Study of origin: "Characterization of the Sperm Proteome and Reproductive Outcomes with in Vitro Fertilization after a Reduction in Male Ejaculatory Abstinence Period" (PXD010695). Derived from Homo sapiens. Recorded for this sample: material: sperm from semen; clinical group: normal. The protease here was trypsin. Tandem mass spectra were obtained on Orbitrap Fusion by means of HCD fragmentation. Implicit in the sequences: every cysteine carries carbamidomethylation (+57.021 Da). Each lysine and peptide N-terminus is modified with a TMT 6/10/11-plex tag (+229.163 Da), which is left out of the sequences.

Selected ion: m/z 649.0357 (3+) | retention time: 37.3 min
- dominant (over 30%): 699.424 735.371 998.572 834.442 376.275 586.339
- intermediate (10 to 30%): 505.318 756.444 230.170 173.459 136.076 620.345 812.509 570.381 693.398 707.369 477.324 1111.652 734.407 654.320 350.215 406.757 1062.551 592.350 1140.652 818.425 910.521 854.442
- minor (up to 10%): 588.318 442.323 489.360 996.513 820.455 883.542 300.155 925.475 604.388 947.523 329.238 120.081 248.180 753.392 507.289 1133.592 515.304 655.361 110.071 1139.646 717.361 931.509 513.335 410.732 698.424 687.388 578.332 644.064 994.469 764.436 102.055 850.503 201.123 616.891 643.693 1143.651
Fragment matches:
immonium E	102.055
cleaved tag	230.170
internal LAD	300.155
b1	329.238
b2	442.323
y2	505.318
b3	570.381
internal DDK	588.318
y3	620.345
internal VDDK	687.388
b4	699.424
y4-H2O	717.361
y4	735.371
b5	812.509
y5	834.442
b6	883.542
y6	947.523
b7	998.572
y7	1062.551
b8	1111.652
y8	1133.592
Top hit: VLQELADLVDDKE
Confidence: 0.99
Formula: C80[13C]8H147N17[15N]2O29; Precursor mass error: +1.6 ppm; Share of listed intensity explained: 53%; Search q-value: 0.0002; Protein match: Protein LRATD1 (LRATD1, Q96KN4); Protein positions: 280-292; Protein's organism: Homo sapiens; Observed mass: 1944.085 Da; Residues the ladder does not order: K12-E13